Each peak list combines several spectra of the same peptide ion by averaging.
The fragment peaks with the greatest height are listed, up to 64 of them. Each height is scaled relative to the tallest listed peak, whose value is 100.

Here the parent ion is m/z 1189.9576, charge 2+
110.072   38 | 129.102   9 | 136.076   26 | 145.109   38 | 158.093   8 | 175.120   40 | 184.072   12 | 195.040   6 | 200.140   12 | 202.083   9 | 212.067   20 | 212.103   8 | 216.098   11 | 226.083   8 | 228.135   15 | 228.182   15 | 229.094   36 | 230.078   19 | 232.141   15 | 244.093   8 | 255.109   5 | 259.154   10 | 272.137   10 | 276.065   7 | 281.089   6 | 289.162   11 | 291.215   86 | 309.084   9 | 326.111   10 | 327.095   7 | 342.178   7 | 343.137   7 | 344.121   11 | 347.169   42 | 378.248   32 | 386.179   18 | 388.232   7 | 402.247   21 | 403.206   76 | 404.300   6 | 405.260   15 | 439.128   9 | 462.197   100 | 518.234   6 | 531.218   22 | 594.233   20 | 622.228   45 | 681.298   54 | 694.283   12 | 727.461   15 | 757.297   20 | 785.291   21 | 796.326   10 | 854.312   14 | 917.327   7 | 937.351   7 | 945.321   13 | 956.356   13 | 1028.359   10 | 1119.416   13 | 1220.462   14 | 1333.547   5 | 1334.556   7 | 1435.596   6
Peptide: (itraq4)-SDDC(cam)YC(cam)TLTYC(cam)DYDNNR
Certainty: 99%
Matched intensity: 61%
Fragment annotation: {"136.076": "Imm-Y", "145.109": "intact tag", "158.093": "y1-NH3", "175.120": "y1", "202.083": "internal-DN-CO", "229.094": "internal-NN", "230.078": "internal-DN", "232.141": "b1", "272.137": "y2-NH3", "276.065": "internal-DC(cam)", "289.162": "y2", "344.121": "internal-DNN", "347.169": "b2", "386.179": "y3-NH3", "403.206": "y3", "439.128": "internal-DC(cam)Y", "462.197": "b3", "518.234": "y4", "594.233": "a4", "622.228": "b4", "681.298": "y5", "757.297": "a5", "785.291": "b5", "796.326": "y6", "917.327": "a6", "945.321": "b6", "956.356": "y7", "1028.359": "b7-H2O", "1119.416": "y8", "1220.462": "y9", "1333.547": "y10", "1334.556": "y10+i"}

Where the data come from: The sample originates from Plasmodium falciparum. Ion dissociation was performed by HCD.